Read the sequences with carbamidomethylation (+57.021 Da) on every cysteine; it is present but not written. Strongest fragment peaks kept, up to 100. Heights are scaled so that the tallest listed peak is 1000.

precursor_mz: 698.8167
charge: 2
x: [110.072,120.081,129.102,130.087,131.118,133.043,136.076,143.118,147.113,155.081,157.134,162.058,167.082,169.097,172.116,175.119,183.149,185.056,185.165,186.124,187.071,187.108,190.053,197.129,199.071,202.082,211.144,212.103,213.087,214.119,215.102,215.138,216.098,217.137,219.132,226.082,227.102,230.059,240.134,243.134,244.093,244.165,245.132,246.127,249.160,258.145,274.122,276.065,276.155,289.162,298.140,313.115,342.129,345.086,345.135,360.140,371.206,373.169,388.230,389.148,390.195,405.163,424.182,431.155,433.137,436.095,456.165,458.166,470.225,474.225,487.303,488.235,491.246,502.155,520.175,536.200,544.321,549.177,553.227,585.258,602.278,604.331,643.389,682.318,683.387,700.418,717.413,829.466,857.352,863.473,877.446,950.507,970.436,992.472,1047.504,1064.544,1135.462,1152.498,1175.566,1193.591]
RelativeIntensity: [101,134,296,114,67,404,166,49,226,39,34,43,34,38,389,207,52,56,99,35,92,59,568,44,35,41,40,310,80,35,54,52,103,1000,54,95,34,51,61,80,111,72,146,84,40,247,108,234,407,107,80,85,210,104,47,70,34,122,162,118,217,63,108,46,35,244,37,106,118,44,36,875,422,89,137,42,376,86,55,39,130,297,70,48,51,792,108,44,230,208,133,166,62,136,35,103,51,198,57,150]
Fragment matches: 147.113 y1 +K; 276.155 y2 +E; 390.195 y3 +N; 491.246 y4 +T; 604.331 y5 +L; 717.413 y6 +I; 877.446 y7 +C; 992.472 y8 +D; 1152.498 y9 +C; 245.132 b2 +ML; 405.163 b3 +C; 129.102 y1-H2O; 130.087 y1-NH3; 258.145 y2-H2O; 373.169 y3-NH3; 217.137 a2; 389.148 internal-LCD; 436.095 internal-CDC; 549.177 internal-LCDC; 133.043 Imm-C(cam)
Hits:
- MLCDCILTNEK, almost certain, 99%
Modifications: only the fixed ones
Molecular formula: C56H97N15O20S3
Monoisotopic mass: 1395.6196 Da
Precursor mass error: -0.6 ppm
Explained intensity: 35%
Backbone bonds with an ion: 9 of 10
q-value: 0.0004

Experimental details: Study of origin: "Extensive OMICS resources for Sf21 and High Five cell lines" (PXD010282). Organisms in this study: Spodoptera frugiperda and Trichoplusia ni. Sample details: strain: Sf21; material: cells; extract: tryptic peptides, high pH reversed-phase prefractionated; method: MaxQuant Andromeda peak list, HCD FTMS. The peptides result from digestion with trypsin. Charge deconvolution was applied to those fragments whose charge was readable.